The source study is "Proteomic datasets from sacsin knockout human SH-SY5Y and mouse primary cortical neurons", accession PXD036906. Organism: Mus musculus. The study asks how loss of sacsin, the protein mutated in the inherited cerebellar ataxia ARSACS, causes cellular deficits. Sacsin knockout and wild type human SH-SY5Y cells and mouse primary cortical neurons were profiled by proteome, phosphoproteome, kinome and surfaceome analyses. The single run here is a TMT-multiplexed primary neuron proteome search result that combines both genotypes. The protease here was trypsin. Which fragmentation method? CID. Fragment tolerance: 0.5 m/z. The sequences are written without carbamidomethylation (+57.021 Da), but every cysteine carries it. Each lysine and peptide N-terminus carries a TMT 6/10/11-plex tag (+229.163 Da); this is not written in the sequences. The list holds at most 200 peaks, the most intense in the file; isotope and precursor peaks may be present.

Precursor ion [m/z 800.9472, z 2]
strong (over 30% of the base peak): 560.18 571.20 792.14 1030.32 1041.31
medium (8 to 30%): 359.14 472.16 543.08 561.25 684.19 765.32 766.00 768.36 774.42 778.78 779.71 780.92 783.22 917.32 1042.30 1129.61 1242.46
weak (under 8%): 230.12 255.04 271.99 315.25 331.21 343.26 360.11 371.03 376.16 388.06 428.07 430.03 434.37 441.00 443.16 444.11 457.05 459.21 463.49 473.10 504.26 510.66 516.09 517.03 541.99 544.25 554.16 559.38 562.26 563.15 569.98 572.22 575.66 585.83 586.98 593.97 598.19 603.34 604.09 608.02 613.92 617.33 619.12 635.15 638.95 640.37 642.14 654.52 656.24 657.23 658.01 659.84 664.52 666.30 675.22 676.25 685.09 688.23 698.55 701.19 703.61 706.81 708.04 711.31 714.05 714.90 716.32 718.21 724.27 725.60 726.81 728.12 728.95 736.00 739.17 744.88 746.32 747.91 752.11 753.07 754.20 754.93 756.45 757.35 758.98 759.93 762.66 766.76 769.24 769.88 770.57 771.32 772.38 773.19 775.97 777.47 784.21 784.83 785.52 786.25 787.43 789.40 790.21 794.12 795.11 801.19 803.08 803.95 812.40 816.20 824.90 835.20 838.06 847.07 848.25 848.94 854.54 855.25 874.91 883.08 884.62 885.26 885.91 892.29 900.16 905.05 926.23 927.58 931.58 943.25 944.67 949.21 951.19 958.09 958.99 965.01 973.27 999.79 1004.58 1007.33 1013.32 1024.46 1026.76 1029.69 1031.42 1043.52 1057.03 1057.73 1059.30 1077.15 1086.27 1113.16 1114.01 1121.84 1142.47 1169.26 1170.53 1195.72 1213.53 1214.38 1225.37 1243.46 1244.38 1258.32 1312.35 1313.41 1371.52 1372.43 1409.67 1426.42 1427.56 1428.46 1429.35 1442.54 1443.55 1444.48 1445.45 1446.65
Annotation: a1 (331.21) | b1 (359.14) | b1 iso1 (360.11) | a2 (444.11) | b2 (472.16) | b2 iso1 (473.10) | y5-17 or a3 (543.08) | y5 (560.18) | y5 iso1 (561.25) | b3 (571.20) | b3 iso1 (572.22) | y6 (675.22) | y6 iso1 (676.25) | b4 (684.19) | b4 iso1 (685.09) | y7 (746.32) | y8-17 (786.25) | y8-17 iso1 (787.43) | precursor-18^2 (792.14) | b6 (855.25) | y9 (917.32) | b8-17 (1024.46) | y10 (1030.32) | y10 iso1 (1031.42) | b8 (1041.31) | b8 iso1 (1042.30) | y11 (1129.61) | b9 (1142.47) | b10 (1213.53) | b10 iso1 (1214.38) | y12 (1242.46) | y12 iso1 (1243.46)
Candidate sequences:
- ELVLNGADTAVNR, probability 0.99
Matched intensity: 58% | Backbone bonds with an ion: 9 of 12 | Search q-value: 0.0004 | Observed mass: 1599.880 Da | Order not fixed by the main ion series: N5-G6, V11-R13